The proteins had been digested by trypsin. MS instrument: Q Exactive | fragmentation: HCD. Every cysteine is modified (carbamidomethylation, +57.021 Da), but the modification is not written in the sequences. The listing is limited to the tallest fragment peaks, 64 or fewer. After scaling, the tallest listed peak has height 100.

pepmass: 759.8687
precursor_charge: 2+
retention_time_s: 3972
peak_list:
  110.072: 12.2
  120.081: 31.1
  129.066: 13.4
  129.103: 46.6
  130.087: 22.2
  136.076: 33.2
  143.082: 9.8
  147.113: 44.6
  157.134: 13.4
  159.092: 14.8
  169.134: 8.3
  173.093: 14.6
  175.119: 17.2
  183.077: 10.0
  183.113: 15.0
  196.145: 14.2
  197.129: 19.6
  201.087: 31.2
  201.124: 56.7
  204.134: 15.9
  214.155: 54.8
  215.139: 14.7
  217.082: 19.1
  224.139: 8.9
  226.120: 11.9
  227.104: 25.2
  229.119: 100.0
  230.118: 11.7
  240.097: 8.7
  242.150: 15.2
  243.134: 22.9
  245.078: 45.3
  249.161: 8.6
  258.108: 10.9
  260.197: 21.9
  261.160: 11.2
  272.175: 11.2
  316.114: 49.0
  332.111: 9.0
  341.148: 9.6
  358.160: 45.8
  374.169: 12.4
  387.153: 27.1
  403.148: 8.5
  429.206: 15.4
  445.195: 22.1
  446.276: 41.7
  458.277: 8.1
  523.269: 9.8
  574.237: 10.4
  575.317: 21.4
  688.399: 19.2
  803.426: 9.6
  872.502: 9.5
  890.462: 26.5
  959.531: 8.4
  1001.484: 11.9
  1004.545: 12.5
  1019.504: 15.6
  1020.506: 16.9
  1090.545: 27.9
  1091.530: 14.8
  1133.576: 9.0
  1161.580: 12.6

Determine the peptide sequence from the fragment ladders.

For the precursor at m/z 759.8687 in charge state 2+, the neutral mass is 1517.723 Da.

y series (read from the C-terminus; start 19.018, water plus a proton):
y1 147.113: +128.095 = K
y2 260.197: +113.084 = L/I
y3 446.276: +186.079 = W
y4 575.317: +129.041 = E
y5 688.399: +113.082 = L/I
y6 803.426: +115.027 = D
y7 890.462: +87.036 = S
y8 1019.504: +129.042 = E
y9 1090.545: +71.041 = A
y10 1161.580: +71.035 = A
Spacing between the final y ion and MH+: 357.15 = a gap, left open

b-ion ladder, read starting at the N-terminus, from a single proton (1.007):
b2 229.119: +228.112 = a gap consistent with D + L/I, or E + V, or M + P
b3 358.160: +129.041 = E
b4 429.206: +71.046 = A

These singly charged ions give only part of the sequence: [228.112]EAAESDLEWLK. L = Leu or Ile.

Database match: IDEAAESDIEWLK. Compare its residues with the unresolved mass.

228.112 Da is ID, whose residues add up to 228.111.
Its calculated mass is 1517.725 Da, and the precursor gives 1517.723.

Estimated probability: 0.99
Marked peaks: 129.10 y1-18, 130.09 y1-17, 147.11 y1, 159.09 immonium W, 201.12 a2, 229.12 b2, 260.20 y2, 316.11 DEA internal, 332.11 ESD internal, 358.16 b3, 387.15 DEAA internal, 403.15 AESD internal, 429.21 b4, 445.20 ESDI internal, 446.28 y3, 575.32 y4, 688.40 y5, 803.43 y6, 890.46 y7, 1001.48 y8-18, 1019.50 y8, 1020.51 y8 13C, 1090.55 y9, 1161.58 y10